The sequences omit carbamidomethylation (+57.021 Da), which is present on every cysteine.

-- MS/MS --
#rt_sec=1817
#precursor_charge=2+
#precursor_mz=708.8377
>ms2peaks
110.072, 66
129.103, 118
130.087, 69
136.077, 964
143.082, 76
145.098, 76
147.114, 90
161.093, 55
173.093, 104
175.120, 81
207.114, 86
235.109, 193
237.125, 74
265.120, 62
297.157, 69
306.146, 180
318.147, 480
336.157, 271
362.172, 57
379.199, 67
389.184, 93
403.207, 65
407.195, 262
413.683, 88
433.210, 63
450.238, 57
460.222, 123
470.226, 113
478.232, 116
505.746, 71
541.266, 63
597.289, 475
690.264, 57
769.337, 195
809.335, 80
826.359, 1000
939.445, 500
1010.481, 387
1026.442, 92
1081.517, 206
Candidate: ATYAALGGDGHNNR - firm
Mods: none
Calculated mass: 1415.6542 Da
Precursor mass error: +4.7 ppm
Explained intensity: 91%
Bond coverage: 9 of 13
From protein: Uncharacterized protein (CAALFM_C501420WA, A0A1D8PN67)
Residues: 60-73
Species: Candida albicans
Neutral mass: 1415.661 Da
Order taken from the database: A1-T2, G8-D9, G10-H11
Annotated peaks: 826.359: y8, 136.077: imm. Y, 939.445: y9, 318.147: b3-18, 597.289: y5, 1010.481: y10, 336.157: b3, 407.195: b4, 1081.517: y11, 769.337: y7, 235.109: int. YA, 306.146: int. YAA, 460.222: b5-18, 478.232: b5, 470.226: y9^2, 173.093: b2, 389.184: b4-18, 413.683: y8^2, 207.114: int. YA-28, 175.120: y1, 809.335: y8-17, 143.082: int. AA, 145.098: a2, 237.125: int. TY-28, 505.746: y10^2, 379.199: a4, 110.072: imm. H, 403.207: y3, 541.266: y11^2, 265.120: int. TY, 450.238: a5

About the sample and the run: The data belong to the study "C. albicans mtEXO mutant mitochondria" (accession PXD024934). Source organism: Candida albicans. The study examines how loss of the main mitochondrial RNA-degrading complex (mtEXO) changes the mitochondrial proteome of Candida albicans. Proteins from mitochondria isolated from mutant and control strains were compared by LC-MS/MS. Experimental condition: material: isolated mitochondria; extract: FASP trypsin digest. Protein digestion was performed with trypsin. Instrument used: LTQ Orbitrap Elite. Fragmentation used: HCD.